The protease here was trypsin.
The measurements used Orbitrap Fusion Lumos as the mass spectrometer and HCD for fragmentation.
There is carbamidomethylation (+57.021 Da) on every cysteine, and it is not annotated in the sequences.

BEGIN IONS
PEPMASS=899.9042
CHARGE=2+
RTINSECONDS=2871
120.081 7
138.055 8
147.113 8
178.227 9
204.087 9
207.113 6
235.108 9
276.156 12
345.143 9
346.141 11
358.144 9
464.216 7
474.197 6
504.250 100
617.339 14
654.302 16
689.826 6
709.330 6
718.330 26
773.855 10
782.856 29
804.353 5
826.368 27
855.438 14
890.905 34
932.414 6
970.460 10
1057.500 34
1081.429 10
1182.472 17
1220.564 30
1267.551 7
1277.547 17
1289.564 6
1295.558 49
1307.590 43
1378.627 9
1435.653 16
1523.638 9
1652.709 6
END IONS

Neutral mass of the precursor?
Using (m/z − 1.00728) × 2, the mass is 1797.794 Da.

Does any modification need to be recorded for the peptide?
Modifications to report: none.

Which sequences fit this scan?
FSEGASYSDHTLPMEK
Probability correct: 99%

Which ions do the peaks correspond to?
120.081: immonium F | 147.113: y1 | 207.113: a2 | 235.108: b2 | 276.156: y2 | 345.143: internal-SEGA | 346.141: b3-H2O | 358.144: internal-PME | 474.197: b5-H2O | 504.250: y4 | 617.339: y5 | 654.302: y11²⁺ | 689.826: y12²⁺ | 709.330: y13-H2O²⁺ | 718.330: y13²⁺ | 773.855: y14-H2O²⁺ | 782.856: y14²⁺ | 826.368: y15²⁺ | 855.438: y7 | 890.905: prec-H2O²⁺ | 970.460: y8 | 1057.500: y9 | 1081.429: b10 | 1182.472: b11 | 1220.564: y10 | 1277.547: b12-H2O | 1295.558: b12 | 1307.590: y11 | 1378.627: y12 | 1435.653: y13 | 1523.638: b14 | 1652.709: b15

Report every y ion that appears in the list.
y1, y2, y4, y5, y7, y8, y9, y10, y11, y12, y13, y14 and y15.

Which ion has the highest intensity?
The peak at m/z 504.250 is y4: the last 4 residues (PMEK), charge 1+.

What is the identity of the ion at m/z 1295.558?
That's b12 at m/z 1295.558, in other words the first 12 residues (FSEGASYSDHTL), charge 1+.

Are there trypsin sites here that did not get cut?
Zero.